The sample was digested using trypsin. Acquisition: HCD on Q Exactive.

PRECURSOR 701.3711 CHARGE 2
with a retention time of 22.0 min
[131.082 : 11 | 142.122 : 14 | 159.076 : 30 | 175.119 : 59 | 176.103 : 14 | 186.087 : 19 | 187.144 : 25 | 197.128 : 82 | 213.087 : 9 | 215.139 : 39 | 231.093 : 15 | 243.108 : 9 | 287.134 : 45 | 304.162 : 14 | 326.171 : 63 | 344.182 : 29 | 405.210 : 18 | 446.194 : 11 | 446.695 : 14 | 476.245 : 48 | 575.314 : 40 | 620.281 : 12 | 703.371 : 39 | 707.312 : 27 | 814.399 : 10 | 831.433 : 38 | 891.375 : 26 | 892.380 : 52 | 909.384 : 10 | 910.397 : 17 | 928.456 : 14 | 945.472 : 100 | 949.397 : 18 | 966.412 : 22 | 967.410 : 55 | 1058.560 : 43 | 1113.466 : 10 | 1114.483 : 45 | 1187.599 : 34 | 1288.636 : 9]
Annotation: 175.119 = y1; 304.162 = y2; 405.210 = y3; 476.245 = y4; 575.314 = y5; 703.371 = y6; 831.433 = y7; 945.472 = y8; 1058.560 = y9; 1187.599 = y10; 1288.636 = y11; 215.139 = b2; 344.182 = b3; 287.134 = y2-NH3; 814.399 = y7-NH3; 197.128 = b2-H2O; 326.171 = b3-H2O; 187.144 = a2; 243.108 = internal-NQ
Best candidate: LTEINQQVATER, probability 99%
Mods: none
Elemental formula: C58H100N18O22
Calculated mass: 1400.7260 Da
Cleavages seen: 11 of 11
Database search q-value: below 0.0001
Order taken from the database: none